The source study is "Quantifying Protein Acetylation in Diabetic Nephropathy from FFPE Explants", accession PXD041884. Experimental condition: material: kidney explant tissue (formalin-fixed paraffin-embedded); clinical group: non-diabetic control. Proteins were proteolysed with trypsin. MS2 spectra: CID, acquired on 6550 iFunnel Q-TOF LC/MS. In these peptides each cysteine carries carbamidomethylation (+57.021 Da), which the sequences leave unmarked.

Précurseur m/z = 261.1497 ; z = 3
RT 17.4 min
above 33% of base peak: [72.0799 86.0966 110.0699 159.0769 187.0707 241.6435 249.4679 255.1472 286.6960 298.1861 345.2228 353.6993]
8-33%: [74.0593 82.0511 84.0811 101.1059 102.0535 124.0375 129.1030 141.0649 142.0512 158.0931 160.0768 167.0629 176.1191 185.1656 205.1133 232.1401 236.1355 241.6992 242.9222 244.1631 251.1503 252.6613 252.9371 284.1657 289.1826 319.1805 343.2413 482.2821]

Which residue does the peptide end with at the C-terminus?
R = arginine.

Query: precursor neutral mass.
780.427 Da, where the mass equals 3 times (m/z − 1.00728).

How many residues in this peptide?
It contains 7 residues.

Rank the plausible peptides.
GEIHLGR - 98%

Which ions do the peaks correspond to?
{"y2": 232.1401, "y3": 345.2228, "y4": 482.2821, "y4 2+": 241.6435, "y5 2+": 298.1861, "b2": 187.0707, "y1-NH3": 158.0931, "y6-H2O 2+": 353.6993, "a2": 159.0769, "parent-H2O 3+": 255.1472, "int IH": 251.1503, "Imm-L/I": 86.0966, "Imm-E": 102.0535, "Imm-H": 110.0699}

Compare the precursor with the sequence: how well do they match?
The error is +3.9 ppm relative to the theoretical m/z of 261.1487.